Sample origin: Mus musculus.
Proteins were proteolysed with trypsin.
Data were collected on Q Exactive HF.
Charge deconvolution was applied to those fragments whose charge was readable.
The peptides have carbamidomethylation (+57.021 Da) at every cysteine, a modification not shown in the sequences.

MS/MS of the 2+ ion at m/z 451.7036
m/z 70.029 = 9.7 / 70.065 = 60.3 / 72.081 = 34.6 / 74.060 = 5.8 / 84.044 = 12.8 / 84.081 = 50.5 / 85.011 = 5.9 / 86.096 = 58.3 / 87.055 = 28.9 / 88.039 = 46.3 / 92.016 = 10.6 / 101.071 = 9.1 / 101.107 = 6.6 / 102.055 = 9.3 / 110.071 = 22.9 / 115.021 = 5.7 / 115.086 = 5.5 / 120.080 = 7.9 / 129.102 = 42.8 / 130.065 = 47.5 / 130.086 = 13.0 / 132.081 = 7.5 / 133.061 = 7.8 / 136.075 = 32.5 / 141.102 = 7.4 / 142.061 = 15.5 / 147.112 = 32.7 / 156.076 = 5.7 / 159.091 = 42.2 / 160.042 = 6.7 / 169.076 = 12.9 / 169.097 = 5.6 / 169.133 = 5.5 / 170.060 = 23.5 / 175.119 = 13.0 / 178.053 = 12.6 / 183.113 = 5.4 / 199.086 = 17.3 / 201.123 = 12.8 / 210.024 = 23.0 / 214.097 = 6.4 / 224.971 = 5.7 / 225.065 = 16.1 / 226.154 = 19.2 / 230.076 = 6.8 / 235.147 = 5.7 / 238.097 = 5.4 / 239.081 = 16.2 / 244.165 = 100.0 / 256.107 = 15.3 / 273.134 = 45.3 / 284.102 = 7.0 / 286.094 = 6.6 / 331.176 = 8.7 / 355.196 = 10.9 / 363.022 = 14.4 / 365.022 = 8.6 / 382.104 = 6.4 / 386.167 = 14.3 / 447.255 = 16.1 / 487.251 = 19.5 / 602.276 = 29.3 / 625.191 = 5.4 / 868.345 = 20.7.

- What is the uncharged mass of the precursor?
  901.393 Da, where the mass equals 2 times (m/z − 1.00728).

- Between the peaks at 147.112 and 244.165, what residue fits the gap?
  Peak-to-peak difference 97.053; matches proline (P), residue mass 97.053.

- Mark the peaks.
  147.112 y1, 244.165 y2, 487.251 y4, 602.276 y5, 129.102 y1-H2O, 130.086 y1-NH3, 226.154 y2-H2O, 355.196 y3-H2O, 386.167 y6-NH3 2+, 284.102 b2-NH3, 87.055 a1, 273.134 a2, 70.065 imm. P, 84.044 imm. E-H2O, 84.081 imm. K-NH3, 88.039 imm. D, 101.107 imm. K, 102.055 imm. E, 159.091 imm. W

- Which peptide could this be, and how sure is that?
  NWDNEPK (very likely)

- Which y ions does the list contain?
  y1, y2, y4 and y5.

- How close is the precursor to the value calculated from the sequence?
  The deviation from the calculated m/z of 451.7038 is -0.4 ppm.